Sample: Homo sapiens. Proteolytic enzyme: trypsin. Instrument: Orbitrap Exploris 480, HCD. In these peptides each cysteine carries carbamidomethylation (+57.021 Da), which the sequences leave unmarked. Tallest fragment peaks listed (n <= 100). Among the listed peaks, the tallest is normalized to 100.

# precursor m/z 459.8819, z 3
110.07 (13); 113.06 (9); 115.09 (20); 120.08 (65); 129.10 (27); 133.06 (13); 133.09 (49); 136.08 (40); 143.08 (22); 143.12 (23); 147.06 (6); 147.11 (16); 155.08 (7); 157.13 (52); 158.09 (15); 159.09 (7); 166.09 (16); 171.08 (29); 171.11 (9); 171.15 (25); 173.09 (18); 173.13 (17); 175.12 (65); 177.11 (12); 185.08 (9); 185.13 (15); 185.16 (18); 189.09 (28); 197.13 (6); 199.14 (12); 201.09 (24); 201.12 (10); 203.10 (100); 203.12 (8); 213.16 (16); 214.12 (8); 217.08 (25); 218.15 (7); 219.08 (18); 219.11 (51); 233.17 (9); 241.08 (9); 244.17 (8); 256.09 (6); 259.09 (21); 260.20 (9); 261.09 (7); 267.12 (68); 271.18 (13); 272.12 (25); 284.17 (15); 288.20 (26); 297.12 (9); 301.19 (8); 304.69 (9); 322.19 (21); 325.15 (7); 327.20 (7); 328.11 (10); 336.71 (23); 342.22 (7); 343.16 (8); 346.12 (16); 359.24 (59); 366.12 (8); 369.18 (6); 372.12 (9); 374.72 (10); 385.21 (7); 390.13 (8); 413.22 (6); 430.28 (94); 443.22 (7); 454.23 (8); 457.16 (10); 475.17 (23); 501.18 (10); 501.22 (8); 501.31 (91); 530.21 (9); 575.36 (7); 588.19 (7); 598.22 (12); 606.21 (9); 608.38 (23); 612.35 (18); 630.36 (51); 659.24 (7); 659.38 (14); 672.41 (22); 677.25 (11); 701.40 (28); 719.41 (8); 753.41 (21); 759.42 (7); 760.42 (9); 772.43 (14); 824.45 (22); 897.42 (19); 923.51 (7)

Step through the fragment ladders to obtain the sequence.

Since the precursor at m/z 459.8819 has charge 3+, its neutral mass is 1376.624 Da.

y ions in order from the C-terminus, measured from water plus a proton (19.018):
y1 175.12: +156.10 = R
y2 288.20: +113.08 = L/I
y3 359.24: +71.04 = A
y4 430.28: +71.04 = A
y5 501.31: +71.03 = A
y6 630.36: +129.05 = E
y7 701.40: +71.04 = A
y8 772.43: +71.03 = A
Beyond the last y ion, up to the whole peptide (MH+): 605.20 = a gap that this step does not resolve

We read the b series from the N-terminus, starting from a proton (1.007):
b2 217.08: +216.07 = a gap that may be D + T, or E + S (this step gives no order)
b3 346.12: +129.04 = E
b4 475.17: +129.05 = E
b5 606.21: +131.04 = M
b6 677.25: +71.04 = A

Result: [gap 216.07]EEMAAEAAALR, incomplete where a mass is shown. L = Leu or Ile.

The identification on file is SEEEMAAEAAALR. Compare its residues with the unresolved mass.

216.07 = SE (calculated 216.075)
Whole peptide: calculated 1376.624 Da, measured 1376.624.

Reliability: 0.99
Fragment ions: 175.12 y1, 288.20 y2, 359.24 y3, 430.28 y4, 501.31 y5, 630.36 y6, 701.40 y7, 772.43 y8, 217.08 b2, 346.12 b3, 475.17 b4, 606.21 b5, 677.25 b6, 158.09 y1-17, 271.18 y2-17, 612.35 y6-18, 328.11 b3-18, 457.16 b4-18, 588.19 b5-18, 189.09 a2, 214.12 int. AAA, 272.12 int. AAE, 327.20 int. AAAL, 343.16 int. AAEA, 372.12 int. EEM-18, 390.13 int. EEM